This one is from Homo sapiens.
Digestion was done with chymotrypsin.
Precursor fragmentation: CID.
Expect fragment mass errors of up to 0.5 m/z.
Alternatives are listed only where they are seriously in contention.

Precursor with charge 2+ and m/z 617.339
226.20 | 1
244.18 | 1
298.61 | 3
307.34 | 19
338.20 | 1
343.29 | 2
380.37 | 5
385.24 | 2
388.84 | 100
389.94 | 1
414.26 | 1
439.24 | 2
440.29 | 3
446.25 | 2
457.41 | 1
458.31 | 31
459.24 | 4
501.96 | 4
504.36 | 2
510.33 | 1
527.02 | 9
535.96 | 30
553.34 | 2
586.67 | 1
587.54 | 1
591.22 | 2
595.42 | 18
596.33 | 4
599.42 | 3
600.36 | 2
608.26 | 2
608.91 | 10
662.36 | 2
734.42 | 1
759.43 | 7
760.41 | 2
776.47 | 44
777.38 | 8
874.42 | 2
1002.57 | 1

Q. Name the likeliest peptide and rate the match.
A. TIKDPANRRY
P(correct): 0.99

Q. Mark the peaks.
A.
| m/z | ion |
|---|---|
| 776.47 | y6 |
| 388.84 | y6(2+) |
| 446.25 | y7(2+) |
| 458.31 | b4 |
| 527.02 | b9(2+) |
| 591.22 | y4-17 |
| 759.43 | y6-17 |
| 874.42 | y7-17 |
| 440.29 | b4-18 |
| 459.24 | b4 isotope |
| 760.41 | y6-17 isotope |
| 777.38 | y6 isotope |

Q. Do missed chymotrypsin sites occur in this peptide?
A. Zero missed sites.

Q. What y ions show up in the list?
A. y6 and y7.

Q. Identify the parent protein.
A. Lysosomal alpha-glucosidase (GAA, P10253), residues 182 to 191.

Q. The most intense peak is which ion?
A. Ion y6(2+) is the peak at m/z 388.84: the last 6 residues (PANRRY), charge 2+.